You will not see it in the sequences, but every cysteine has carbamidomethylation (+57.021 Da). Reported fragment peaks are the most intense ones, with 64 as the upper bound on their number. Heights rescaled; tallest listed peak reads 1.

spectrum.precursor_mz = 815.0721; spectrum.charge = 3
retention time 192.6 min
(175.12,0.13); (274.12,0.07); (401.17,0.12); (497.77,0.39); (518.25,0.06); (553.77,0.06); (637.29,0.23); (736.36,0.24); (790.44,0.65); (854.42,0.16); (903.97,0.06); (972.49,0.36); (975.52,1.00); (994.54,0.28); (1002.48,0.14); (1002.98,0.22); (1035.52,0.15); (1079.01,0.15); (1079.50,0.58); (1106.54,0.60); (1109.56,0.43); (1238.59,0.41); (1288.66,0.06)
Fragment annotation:
| m/z | ion |
|---|---|
| 790.44 | y7 |
| 1106.54 | b11 |
| 1109.56 | y10 |
| 1238.59 | y11 |
| 497.77 | y9^2 |
| 972.49 | y18^2 |
| 994.54 | y9 |
| 736.36 | b7 |
| 637.29 | b6 |
| 854.42 | y16^2 |
| 1035.52 | b10 |
| 175.12 | y1 |
| 401.17 | b4 |
| 553.77 | b11^2 |
| 903.97 | y17^2 |
| 518.25 | b10^2 |
Suggested sequence: VGDEVHVALDAVEDGFGETKLSR - 0.99
Precursor error: -3.4 ppm | Protein match: 30S ribosomal protein S1 (rpsA, Q88M03) | Residues the ladder does not order: V1-E4, A8-D10, G15-F16, G17-S22

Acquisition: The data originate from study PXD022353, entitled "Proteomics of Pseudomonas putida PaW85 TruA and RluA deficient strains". Organism: Pseudomonas putida KT2440. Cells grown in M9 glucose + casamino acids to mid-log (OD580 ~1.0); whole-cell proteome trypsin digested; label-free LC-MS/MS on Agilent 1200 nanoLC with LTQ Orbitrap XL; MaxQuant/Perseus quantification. Recorded for this sample: strain: PaW85 (KT2440 isogenic); material: whole cells; genotype: truA deletion; medium: M9 glucose + casamino acids; time: mid-log phase. Digestion was done with trypsin. Data acquired on LTQ Orbitrap XL.